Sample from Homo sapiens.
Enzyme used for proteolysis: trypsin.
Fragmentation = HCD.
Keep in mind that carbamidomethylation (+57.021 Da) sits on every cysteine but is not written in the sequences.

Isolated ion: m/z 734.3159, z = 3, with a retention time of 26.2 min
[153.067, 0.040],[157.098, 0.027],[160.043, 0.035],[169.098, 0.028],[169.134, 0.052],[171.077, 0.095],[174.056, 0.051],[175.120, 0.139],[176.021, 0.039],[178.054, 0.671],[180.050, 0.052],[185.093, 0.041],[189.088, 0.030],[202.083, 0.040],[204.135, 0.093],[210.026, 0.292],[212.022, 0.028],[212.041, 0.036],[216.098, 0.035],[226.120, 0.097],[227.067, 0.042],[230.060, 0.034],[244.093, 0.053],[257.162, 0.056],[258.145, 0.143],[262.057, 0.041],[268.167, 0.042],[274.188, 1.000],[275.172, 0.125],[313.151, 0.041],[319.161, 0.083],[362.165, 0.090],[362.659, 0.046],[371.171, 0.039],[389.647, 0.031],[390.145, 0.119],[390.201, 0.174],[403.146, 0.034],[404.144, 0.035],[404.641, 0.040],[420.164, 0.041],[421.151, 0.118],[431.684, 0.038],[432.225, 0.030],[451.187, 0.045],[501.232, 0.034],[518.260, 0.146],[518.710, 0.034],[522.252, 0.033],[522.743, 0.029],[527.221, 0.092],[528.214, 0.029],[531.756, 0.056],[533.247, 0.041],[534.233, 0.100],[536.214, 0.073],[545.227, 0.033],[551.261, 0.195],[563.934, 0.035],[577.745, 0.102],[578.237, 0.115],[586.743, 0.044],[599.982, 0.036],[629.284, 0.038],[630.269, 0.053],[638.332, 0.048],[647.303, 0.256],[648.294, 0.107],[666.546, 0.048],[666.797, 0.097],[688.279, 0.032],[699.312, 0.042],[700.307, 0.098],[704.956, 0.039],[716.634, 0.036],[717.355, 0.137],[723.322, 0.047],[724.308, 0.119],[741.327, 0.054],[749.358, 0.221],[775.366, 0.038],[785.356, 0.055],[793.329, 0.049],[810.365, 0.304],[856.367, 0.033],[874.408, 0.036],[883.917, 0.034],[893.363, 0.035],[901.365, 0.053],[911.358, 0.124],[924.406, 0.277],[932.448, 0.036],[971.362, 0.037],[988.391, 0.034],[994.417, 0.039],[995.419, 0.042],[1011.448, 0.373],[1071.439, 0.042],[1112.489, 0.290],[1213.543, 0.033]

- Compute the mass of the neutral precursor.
  Taking the proton mass 1.00728 off the m/z and then multiplying by 3 gives 2199.926 Da.

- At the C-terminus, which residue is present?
  That is lysine (K).

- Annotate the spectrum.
  1011.45 y(8); 810.37 y(6); 1112.49 y(9); 924.41 y(7); 647.30 y(5); 551.26 b(5); 390.20 y(3); 518.26 y(4); 258.15 y(2)-NH3; 275.17 y(2); 724.31 b(6)-NH3; 421.15 b(4)-NH3; 534.23 b(5)-NH3; 171.08 int. ST-H2O; 362.17 b(6)-H2O 2+; 536.21 b(9)-H2O 2+; 257.16 y(2)-H2O; 741.33 b(6); 244.09 b(2); 901.37 b(7); 630.27 y(5)-NH3; 793.33 y(6)-NH3; 723.32 b(6)-H2O; 362.66 b(6)-NH3 2+; 451.19 b(7) 2+; 586.74 b(10)-H2O 2+; 227.07 b(2)-NH3; 1071.44 b(9)-H2O; 995.42 y(8)-NH3 isotope; 420.16 b(4)-H2O; 533.25 b(5)-H2O; 202.08 int. SN; 994.42 y(8)-NH3; 371.17 b(6) 2+; 629.28 y(5)-H2O; 971.36 b(8)-NH3; 216.10 a(2); 501.23 y(4)-NH3; 988.39 b(8); 1213.54 y(10); 545.23 b(9) 2+; 189.09 int. ST

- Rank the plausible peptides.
  QDGHLW(kyn)CSTTSNYEQDQK
Confidence: good, 90%

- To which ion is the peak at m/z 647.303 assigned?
  At m/z 647.303: y(5), corresponding to the last 5 residues (EQDQK), charge 1+.